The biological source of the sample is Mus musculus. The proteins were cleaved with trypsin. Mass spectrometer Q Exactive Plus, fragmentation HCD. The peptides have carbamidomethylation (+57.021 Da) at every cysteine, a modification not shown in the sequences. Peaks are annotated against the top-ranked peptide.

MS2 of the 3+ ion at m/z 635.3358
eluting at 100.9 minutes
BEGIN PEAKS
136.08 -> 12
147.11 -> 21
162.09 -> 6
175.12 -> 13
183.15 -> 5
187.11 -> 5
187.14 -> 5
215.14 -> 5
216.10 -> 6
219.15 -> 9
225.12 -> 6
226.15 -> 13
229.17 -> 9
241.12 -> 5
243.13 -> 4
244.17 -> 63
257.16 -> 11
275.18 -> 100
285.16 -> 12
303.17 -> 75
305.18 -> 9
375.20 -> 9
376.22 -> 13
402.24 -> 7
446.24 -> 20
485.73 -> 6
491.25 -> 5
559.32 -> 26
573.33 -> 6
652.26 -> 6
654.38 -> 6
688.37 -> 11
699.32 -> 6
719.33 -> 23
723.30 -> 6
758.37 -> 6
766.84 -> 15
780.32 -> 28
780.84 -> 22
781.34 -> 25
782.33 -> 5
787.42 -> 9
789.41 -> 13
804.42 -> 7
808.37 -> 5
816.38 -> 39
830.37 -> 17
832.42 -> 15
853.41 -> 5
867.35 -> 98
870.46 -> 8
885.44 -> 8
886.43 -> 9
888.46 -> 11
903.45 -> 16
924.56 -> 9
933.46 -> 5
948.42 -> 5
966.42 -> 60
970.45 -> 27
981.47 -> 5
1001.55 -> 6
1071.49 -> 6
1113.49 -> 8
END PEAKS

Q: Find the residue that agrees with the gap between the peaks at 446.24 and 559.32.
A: Difference 113.08, in line with leucine or isoleucine (L/I) (residue mass 113.08).

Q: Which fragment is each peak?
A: 175.12 (y1); 375.20 (y3); 446.24 (y4); 559.32 (y5); 573.33 (b5); 654.38 (b6-18); 688.37 (y6); 787.42 (b7); 789.41 (y7); 870.46 (b8-18); 885.44 (y8-18); 886.43 (y8-17); 888.46 (b8); 903.45 (y8); 1001.55 (b9)

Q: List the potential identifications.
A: KTTLQ[+0.9840]VDTLNTELAAER, probability 95%

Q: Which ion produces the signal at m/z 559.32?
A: mz=559.32; ion=y5; description=the last 5 residues (LAAER), charge 1+

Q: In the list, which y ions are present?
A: y1, y3, y4, y5, y6, y7 and y8.

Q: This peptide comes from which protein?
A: Myosin-10 (Myh10, Q61879), residues 1761 to 1777.